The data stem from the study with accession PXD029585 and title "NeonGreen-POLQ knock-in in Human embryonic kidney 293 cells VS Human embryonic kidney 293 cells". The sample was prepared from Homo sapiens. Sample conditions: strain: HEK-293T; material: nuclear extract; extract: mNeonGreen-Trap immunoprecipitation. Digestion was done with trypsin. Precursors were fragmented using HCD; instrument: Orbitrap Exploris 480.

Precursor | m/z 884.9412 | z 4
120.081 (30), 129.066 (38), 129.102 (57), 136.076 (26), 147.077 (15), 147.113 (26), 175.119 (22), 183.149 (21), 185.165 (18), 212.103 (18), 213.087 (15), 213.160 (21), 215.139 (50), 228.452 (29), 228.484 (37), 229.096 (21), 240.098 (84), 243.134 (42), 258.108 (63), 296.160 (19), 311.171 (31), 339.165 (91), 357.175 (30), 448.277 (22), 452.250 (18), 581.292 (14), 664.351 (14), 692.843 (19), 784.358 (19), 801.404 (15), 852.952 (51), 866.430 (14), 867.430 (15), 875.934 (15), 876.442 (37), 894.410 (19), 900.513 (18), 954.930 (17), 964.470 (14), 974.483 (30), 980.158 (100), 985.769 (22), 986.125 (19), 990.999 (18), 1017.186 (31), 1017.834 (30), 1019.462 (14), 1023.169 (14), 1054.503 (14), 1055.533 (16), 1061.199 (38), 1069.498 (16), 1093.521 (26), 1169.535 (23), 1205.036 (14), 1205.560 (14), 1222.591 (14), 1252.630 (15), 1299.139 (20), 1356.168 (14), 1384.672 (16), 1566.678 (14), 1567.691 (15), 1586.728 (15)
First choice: EQVLEPMLNGTDKTPALISDYKEYHTDTTVK
Certainty: 90%
Molecular formula: C155H246N38O54S
Monoisotopic mass: 3535.7392 Da
Error: -1.0 ppm
Matched intensity: 42%
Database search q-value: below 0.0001
Protein match: DNA topoisomerase 2-beta (TOP2B, Q02880)
Species: Homo sapiens
Observed mass: 3535.736 Da
Order not shown by the fragments: E1-Q2, P6-L8, N9-T14, P15-I18, S19-D20, Y21-K22, T26-D27, T28-V30
Peaks accounted for:
129.102  y1-H2O
136.076  imm Y
147.113  y1
240.098  b2-H2O
258.108  b2
339.165  b3-H2O
357.175  b3
448.277  y4
452.250  b4-H2O
581.292  b5-H2O
664.351  y6
692.843  y11(2+)
801.404  y7
866.430  y23(3+)
964.470  y8
980.158  y26(3+)
990.999  y17(2+)
1023.169  y27(3+)
1093.521  y9
1299.139  y23(2+)
1384.672  y11
1586.728  y13